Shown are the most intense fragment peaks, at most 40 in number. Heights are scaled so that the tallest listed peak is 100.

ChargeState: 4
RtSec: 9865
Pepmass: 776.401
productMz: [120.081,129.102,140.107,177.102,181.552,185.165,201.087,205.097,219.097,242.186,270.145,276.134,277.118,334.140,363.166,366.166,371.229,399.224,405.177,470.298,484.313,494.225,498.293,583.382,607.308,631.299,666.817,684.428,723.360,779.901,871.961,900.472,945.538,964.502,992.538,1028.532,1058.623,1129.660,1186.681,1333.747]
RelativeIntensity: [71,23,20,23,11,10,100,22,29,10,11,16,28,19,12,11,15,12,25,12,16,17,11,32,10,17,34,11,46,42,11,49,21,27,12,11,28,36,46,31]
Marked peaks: 631.30 (y(11)++), 666.82 (y(12)++), 723.36 (y(13)++), 779.90 (y(14)++), 871.96 (y(15)++), 964.50 (y(17)++), 1028.53 (y(18)++), 900.47 (b(8)), 270.15 (b(3)-H2O), 405.18 (internal EQF), 120.08 (imm. F)
Top hit: ISSLLEEQFQQGK(prop)LLAC(cam)IASRPGQC(cam)GR
Confidence: 40%
Other possibilities: -

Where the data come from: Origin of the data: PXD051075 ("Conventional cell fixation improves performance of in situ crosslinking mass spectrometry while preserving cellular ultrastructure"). Species listed for the study: Escherichia coli and Homo sapiens. Live, formaldehyde-fixed or fixed+permeabilized A549 cells labeled with 1 mM NHS ester for 30 min, Tris-quenched, formaldehyde reversed by boiling, SP3 cleanup, trypsin digest, C18 ZipTip; nanoLC C18 50 cm, Orbitrap Eclipse DDA stepped HCD. Sample conditions: strain: A549; material: cells; treatment: no fixation; dose: 1 mM labeling reagent; time: 30 min labeling; medium: Ham's F-12K with 10% FBS. Digestion protease: trypsin. Run on Orbitrap Eclipse, fragmented with HCD.